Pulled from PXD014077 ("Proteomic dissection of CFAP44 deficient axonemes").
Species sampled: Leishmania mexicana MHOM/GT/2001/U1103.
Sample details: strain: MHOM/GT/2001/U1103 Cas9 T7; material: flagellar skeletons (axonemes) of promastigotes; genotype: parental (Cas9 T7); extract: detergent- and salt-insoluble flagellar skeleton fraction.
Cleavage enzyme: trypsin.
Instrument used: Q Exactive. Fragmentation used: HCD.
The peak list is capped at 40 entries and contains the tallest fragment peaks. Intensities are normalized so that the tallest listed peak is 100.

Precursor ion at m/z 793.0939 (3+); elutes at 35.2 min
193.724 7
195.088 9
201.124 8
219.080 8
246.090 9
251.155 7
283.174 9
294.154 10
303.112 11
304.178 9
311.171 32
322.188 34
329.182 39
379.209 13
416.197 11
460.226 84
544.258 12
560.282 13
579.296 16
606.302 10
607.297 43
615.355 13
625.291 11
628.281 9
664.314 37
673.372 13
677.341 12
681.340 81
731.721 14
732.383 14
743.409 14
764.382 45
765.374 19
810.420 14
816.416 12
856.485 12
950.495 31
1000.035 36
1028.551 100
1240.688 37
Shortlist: {"ALHGVTSSRLDQQQLQQAAAVR": "90%"}
Chemical formula: C99H169N35O33
Cleavages seen: 8 of 21
From protein: Uncharacterized protein (LMXM_11_0890, E9ANN3)
Protein positions: 42-63
Species: Leishmania mexicana
Neutral mass: 2376.260 Da
Fragment annotation:
193.724 7 unassigned
195.088 9 unassigned
201.124 8 unassigned
219.080 8 unassigned
246.090 9 unassigned
251.155 7 unassigned
283.174 9 unassigned
294.154 10 int. HGV
303.112 11 unassigned
304.178 9 b3-H2O
311.171 32 unassigned
322.188 34 b3
329.182 39 unassigned
379.209 13 b4
416.197 11 unassigned
460.226 84 unassigned
544.258 12 unassigned
560.282 13 unassigned
579.296 16 unassigned
606.302 10 unassigned
607.297 43 unassigned
615.355 13 y6
625.291 11 unassigned
628.281 9 unassigned
664.314 37 unassigned
673.372 13 unassigned
677.341 12 unassigned
681.340 81 unassigned
731.721 14 y20 3+
732.383 14 unassigned
743.409 14 y7
764.382 45 unassigned
765.374 19 unassigned
810.420 14 unassigned
816.416 12 unassigned
856.485 12 y8
950.495 31 y17 2+
1000.035 36 y18 2+
1028.551 100 y19 2+
1240.688 37 y11